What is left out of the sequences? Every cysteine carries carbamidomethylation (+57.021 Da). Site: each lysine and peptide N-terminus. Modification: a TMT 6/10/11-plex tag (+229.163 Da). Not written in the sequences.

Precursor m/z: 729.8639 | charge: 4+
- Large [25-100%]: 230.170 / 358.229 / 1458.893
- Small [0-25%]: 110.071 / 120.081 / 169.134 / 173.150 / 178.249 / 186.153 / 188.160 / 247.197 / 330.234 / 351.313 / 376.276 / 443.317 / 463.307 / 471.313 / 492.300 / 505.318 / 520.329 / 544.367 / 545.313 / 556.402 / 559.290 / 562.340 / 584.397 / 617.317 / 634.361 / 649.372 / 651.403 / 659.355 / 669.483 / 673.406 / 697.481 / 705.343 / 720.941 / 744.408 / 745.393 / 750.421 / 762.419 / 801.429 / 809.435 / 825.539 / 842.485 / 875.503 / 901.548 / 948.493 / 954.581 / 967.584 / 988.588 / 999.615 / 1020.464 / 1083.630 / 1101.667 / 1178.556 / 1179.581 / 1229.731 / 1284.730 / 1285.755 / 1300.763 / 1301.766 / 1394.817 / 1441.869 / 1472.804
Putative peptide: TVCDWETGHEPFNDPALRGEK - highly likely
PTMs: only the fixed ones
Formula: C122[13C]8H196N32[15N]2O40S
Matched intensity: 19%
Bond coverage: 8 of 20
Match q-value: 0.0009
Residues whose order the peaks leave open: T1-D4, W5-E6, T7-H9, P11-D14, P15-R18
Peak labels:
110.071 Imm-H
120.081 Imm-F
230.170 cleaved tag
376.276 y1
505.318 y2
545.313 y3-NH3
562.340 y3
705.343 b4
801.429 y12 2+
999.615 y7
1020.464 b6
1472.804 y11

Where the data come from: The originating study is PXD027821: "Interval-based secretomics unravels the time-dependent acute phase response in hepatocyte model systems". Material from Homo sapiens was analysed. Conditions of this sample: material: secretome (cell culture supernatant). The sample was digested using trypsin. Spectrometer: Q Exactive.